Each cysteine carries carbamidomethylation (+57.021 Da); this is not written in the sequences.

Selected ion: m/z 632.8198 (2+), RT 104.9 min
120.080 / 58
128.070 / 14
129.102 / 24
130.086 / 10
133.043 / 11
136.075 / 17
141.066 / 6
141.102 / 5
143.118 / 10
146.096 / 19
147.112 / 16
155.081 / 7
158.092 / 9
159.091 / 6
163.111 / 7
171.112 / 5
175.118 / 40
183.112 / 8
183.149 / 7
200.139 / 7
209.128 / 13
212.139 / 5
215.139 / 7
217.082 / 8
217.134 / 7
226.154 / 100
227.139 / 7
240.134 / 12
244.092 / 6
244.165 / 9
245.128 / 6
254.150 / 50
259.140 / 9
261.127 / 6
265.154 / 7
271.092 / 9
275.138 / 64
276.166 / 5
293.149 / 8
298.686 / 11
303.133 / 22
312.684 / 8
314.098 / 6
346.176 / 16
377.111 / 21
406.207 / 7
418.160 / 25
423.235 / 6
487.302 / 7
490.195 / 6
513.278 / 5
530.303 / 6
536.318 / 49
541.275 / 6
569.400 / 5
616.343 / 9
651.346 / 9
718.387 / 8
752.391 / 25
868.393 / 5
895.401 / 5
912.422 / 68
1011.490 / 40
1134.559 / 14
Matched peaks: 175.118 y1 +R, 276.166 y2 +T, 423.235 y3 +F, 536.318 y4 +L, 651.346 y5 +D, 752.391 y6 +T, 912.422 y7 +C, 1011.490 y8 +V, 141.066 b1 +[+26.0157]-N, 254.150 b2 +L, 158.092 y1-NH3, 259.140 y2-NH3, 406.207 y3-NH3, 895.401 y7-NH3, 226.154 a2, 217.082 int TD, 377.111 int CTD, 490.195 int CTDL, 120.080 immonium F, 133.043 immonium C(cam)
Candidate: [+26.0157]-NLVCTDLFTR (0.90)
Monoisotopic mass: 1263.6282 Da
Mass error: -2.5 ppm
Intensity explained: 52%
Cleavages seen: 9 of 9
Organism: Homo sapiens
Neutral mass: 1263.625 Da

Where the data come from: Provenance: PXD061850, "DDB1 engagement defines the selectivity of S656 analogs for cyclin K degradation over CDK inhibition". Biological source: Homo sapiens. The sample: strain: OCI-AML5; material: cells. The proteins underwent trypsin digestion. Peptides were fragmented with HCD and the spectra were recorded on Q Exactive HF.